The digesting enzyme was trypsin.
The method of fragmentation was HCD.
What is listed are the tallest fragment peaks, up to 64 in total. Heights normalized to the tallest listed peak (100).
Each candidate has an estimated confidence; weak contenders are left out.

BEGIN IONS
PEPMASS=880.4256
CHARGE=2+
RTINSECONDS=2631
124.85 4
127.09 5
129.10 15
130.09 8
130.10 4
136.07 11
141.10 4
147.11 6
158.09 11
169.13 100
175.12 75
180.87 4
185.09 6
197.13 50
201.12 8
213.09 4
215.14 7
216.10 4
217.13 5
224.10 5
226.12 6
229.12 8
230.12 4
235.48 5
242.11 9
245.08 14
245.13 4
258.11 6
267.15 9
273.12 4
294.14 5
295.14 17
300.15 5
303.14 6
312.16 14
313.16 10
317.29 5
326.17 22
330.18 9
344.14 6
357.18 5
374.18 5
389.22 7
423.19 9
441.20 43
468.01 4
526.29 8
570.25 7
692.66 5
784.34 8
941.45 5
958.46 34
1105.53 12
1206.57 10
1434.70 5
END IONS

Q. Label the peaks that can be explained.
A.
  175.12 y1 +R
  389.22 y3 +VD
  958.46 y9
  1105.53 y10 +F
  1206.57 y11 +T
  1434.70 y13 +DL
  197.13 b2 +PV
  326.17 b3 +E
  441.20 b4 +D
  158.09 y1-NH3
  273.12 y2-NH3
  423.19 b4-H2O
  169.13 a2
  201.12 VE-CO internal
  215.14 LT internal
  216.10 GSA internal
  217.13 FP-CO internal
  224.10 PGS-H2O internal
  229.12 VE internal
  230.12 QE-CO internal
  242.11 PGS internal
  245.08 ED internal
  245.13 FP internal
  258.11 QE internal
  344.14 VED internal
  357.18 QEV internal
  570.25 PGSAQE internal

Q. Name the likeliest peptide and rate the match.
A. PVEDLTFPGSAQEVDR (prob. 0.99)

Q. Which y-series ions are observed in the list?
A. y1, y3, y9, y10, y11 and y13.

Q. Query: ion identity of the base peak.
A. Assignment for m/z 169.13: a2, i.e. the first 2 residues (PV), charge 1+, minus CO.

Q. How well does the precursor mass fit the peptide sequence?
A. The error is -3.3 ppm relative to the theoretical m/z of 880.4285.

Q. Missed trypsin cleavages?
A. No missed sites.